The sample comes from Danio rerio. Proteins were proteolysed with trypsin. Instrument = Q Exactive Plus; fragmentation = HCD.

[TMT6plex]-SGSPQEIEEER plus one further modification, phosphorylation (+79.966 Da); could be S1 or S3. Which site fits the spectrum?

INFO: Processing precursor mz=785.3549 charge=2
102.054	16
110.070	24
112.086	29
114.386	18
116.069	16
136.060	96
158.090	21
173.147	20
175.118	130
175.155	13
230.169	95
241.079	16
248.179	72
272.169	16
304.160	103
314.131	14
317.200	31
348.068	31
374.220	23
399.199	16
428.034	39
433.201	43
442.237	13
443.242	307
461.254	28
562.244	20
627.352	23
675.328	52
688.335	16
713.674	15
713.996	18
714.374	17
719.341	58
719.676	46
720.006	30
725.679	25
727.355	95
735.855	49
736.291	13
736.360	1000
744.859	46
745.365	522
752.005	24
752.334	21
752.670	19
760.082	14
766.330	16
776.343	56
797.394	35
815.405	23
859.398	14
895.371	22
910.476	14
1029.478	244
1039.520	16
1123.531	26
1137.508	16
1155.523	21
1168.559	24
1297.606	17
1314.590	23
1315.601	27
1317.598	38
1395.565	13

Putting the modification on S3 matches b1 at 317.200 and b2 at 374.220; putting it on S1 does not. The answer is S3, corresponding to [TMT6plex]-SGS[Phospho]PQEIEEER.

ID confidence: very high
Annotation:
175.118: y1
304.160: y2
433.201: y3
562.244: y4
675.328: y5
1029.478: y8
317.200: b1
374.220: b2
766.330: b5
895.371: b6
158.090: y1-NH3
1155.523: y10-H3PO4
443.242: b3-H3PO4
797.394: b6-H3PO4
910.476: b7-H3PO4
1039.520: b8-H3PO4
1168.559: b9-H3PO4
1297.606: b10-H3PO4
736.360: p-H3PO4^2
776.343: p-H2O^2
102.054: imm(E)
112.086: imm(R-NH3)
230.169: whole tag